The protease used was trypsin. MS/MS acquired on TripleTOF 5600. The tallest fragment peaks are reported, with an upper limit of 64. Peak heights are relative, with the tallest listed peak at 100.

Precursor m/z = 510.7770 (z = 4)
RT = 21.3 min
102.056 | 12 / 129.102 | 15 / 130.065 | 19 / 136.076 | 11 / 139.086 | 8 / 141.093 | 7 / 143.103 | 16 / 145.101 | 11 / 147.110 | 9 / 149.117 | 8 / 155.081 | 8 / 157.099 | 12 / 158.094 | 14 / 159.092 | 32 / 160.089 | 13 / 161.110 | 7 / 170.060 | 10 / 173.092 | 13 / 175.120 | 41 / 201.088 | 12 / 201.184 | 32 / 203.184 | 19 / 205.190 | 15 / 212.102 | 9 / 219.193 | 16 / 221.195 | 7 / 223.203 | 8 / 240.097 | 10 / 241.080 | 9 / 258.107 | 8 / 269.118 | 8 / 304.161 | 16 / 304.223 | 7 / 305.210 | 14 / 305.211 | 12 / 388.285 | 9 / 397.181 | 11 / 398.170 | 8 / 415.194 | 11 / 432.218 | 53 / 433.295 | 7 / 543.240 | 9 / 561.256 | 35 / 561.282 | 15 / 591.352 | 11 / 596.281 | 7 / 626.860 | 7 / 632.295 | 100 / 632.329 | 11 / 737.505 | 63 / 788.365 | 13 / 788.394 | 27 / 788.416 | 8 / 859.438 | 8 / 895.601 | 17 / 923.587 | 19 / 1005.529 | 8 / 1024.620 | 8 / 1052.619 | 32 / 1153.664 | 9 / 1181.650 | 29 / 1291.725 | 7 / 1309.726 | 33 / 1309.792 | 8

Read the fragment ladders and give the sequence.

The 4+ precursor at m/z 510.7770 corresponds to a neutral mass of 2039.079 Da.

y ladder, starting at 19.018 for water plus a proton, read from the C-terminus:
y1 175.120: +156.102 = R
y2 304.161: +129.041 = E
y3 432.218: +128.057 = Q
y4 561.256: +129.038 = E
y5 632.295: +71.039 = A
y? 788.394: +156.099 = a gap that could be R, or G + V
y? 859.438: +71.044 = A
Taking the last y ion from MH+ leaves 1180.65 = residues not identified by this step

b ladder from the N-terminus, baseline proton = 1.007:
b1 737.505: +736.498 = K(+304.21) with the terminal +304.21
b2 923.587: +186.082 = W
b3 1052.619: +129.032 = E
b4 1181.650: +129.031 = E
b? 1309.726: +128.076 = a gap that could be Q, or A + G

Across the two ladders, b 1309.726 to the complement of y 788.394: 57.03 = G
Across the two ladders, b 1309.726 to the complement of y 632.295: 99.07 = V

The peptide in the match is [iTRAQ8plex]-K[iTRAQ8plex]WEEAGVAEQER, at 2039.090 Da by calculation.

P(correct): 0.99
Assignments: 102.056 immonium E; 158.094 y1-NH3; 159.092 immonium W; 173.092 int(EA-CO); 175.120 y1; 201.088 int(EA); 240.097 int(EQ-H2O); 258.107 int(EQ); 304.161 y2; 305.211 cleaved tag; 415.194 y3-NH3; 432.218 y3; 543.240 y4-H2O; 561.256 y4; 591.352 b4++; 626.860 b5++; 632.295 y5; 737.505 b1; 788.394 y7; 859.438 y8; 895.601 a2; 923.587 b2; 1024.620 a3; 1052.619 b3; 1181.650 b4; 1291.725 b6-H2O; 1309.726 b6